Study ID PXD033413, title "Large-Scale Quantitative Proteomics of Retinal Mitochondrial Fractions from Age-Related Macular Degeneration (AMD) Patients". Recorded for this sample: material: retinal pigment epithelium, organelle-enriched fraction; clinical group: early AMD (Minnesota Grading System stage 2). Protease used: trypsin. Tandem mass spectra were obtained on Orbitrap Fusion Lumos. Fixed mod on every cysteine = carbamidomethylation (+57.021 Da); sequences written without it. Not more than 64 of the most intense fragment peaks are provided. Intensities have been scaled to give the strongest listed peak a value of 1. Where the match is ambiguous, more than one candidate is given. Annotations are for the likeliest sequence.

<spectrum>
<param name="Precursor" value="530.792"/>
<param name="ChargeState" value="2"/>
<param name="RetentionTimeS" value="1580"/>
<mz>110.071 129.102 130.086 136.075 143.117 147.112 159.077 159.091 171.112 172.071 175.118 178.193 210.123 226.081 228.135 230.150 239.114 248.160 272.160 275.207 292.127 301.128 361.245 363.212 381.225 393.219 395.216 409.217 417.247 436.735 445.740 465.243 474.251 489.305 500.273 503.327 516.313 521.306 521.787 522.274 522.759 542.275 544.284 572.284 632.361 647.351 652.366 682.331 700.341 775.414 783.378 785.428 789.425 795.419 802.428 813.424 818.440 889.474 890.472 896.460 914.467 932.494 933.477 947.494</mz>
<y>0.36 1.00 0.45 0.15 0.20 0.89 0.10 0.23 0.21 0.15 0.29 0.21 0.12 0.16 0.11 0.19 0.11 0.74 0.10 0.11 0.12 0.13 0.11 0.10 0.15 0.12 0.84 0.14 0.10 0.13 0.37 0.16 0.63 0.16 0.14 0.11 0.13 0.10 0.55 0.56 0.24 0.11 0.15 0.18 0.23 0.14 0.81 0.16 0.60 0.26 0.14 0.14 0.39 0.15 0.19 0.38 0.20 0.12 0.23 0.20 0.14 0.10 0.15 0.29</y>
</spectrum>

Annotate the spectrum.
110.071  immonium H
129.102  y_1-18
130.086  y_1-17
136.075  immonium Y
143.117  a_2
147.112  y_1
159.077  int(GT)
171.112  b_2
230.150  y_2-18
239.114  int(TH)
248.160  y_2
272.160  b_3
292.127  int(YQ)
301.128  int(HY)
361.245  y_3
381.225  a_4
395.216  y_6^2
409.217  b_4
436.735  y_7-18^2
445.740  y_7^2
465.243  y_8-18^2
474.251  y_8^2
489.305  y_4
521.787  prec-18^2
522.274  prec-17^2
542.275  int(HYQI)
544.284  a_5
572.284  b_5
652.366  y_5
682.331  b_6-18
700.341  b_6
785.428  a_7
789.425  y_6
795.419  b_7-18
813.424  b_7
890.472  y_7
896.460  b_8-18
914.467  b_8
947.494  y_8

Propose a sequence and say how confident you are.
LGTHYQITK (99%)